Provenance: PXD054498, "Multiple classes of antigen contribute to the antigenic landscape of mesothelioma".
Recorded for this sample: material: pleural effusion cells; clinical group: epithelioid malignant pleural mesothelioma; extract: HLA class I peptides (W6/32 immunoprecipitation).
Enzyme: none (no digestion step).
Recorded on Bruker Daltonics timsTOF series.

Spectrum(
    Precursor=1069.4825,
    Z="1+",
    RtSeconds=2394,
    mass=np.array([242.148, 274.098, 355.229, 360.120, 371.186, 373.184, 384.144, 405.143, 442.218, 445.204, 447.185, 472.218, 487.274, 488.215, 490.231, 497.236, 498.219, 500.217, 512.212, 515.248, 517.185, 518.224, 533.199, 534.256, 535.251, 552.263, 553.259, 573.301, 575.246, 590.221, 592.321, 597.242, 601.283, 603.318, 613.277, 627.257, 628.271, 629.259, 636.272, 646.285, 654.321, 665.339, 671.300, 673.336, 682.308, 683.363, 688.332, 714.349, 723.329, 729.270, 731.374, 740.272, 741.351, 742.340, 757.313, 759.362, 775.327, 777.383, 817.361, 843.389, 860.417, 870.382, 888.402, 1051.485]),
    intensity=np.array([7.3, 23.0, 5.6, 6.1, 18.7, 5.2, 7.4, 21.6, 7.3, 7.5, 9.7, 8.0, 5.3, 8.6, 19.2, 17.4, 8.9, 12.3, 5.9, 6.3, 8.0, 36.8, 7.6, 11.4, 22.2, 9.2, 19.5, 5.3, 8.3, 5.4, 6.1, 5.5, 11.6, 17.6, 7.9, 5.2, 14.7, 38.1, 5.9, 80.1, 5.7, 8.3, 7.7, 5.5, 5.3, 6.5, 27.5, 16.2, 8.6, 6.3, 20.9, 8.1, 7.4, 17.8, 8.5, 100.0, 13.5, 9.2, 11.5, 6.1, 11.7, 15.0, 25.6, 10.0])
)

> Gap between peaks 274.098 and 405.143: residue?
Gap: 131.045 | Match: methionine (M) | Residue mass: 131.040

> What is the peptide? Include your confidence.
  ASDMLQLEY: firm

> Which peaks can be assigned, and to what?
552.263: y4; 665.339: y5; 274.098: b3; 405.143: b4; 518.224: b5; 646.285: b6; 759.362: b7; 888.402: b8; 534.256: y4-H2O; 535.251: y4-NH3; 500.217: b5-H2O; 628.271: b6-H2O; 629.259: b6-NH3; 741.351: b7-H2O; 742.340: b7-NH3; 870.382: b8-H2O; 490.231: a5; 731.374: a7; 860.417: a8; 1051.485: prec-H2O; 242.148: int. LQ; 355.229: int. LQL; 371.186: int. QLE; 373.184: int. MLQ; 447.185: int. SDML; 488.215: int. DMLQ